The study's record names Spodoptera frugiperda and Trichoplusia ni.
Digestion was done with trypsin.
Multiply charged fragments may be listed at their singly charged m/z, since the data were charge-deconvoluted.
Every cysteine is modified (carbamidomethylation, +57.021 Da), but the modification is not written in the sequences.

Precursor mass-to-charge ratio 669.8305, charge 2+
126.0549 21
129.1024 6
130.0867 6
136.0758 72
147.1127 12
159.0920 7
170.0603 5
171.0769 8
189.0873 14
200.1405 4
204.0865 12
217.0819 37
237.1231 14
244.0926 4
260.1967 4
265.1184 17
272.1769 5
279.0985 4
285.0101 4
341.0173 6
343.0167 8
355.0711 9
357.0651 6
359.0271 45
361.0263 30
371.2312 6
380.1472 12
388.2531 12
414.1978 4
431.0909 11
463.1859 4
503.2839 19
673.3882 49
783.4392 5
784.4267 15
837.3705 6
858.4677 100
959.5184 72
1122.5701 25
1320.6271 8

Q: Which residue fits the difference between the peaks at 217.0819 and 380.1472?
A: The observed gap, 163.0653, agrees with the residue mass of tyrosine (Y), 163.0633.

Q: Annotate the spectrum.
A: 147.1127 y1 +K | 260.1967 y2 +L | 388.2531 y3 +Q | 503.2839 y4 +D | 673.3882 y6 +GI | 858.4677 y8 +GQ | 959.5184 y9 +T | 1122.5701 y10 +Y | 217.0819 b2 +TD | 380.1472 b3 +Y | 129.1024 y1-H2O | 130.0867 y1-NH3 | 371.2312 y3-NH3 | 783.4392 y7-H2O | 784.4267 y7-NH3 | 463.1859 b4-H2O | 189.0873 a2 | 237.1231 internal YT-CO | 244.0926 internal DQ | 265.1184 internal YT | 279.0985 internal DY | 414.1978 internal QGID | 136.0758 imm(Y)

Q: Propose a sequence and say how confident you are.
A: TDYTGQGIDQLK [0.99]

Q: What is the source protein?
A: Thymidylate synthase (LOC113508501, A0A7E5X405, Trichoplusia ni), residues 137 to 148.

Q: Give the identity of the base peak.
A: The identity of the m/z 858.4677 peak is y8: the last 8 residues (GQGIDQLK), charge 1+.

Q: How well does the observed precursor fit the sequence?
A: m/z calculated: 669.8304. Resulting error: +0.1 ppm.

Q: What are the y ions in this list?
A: y1, y2, y3, y4, y6, y8, y9 and y10.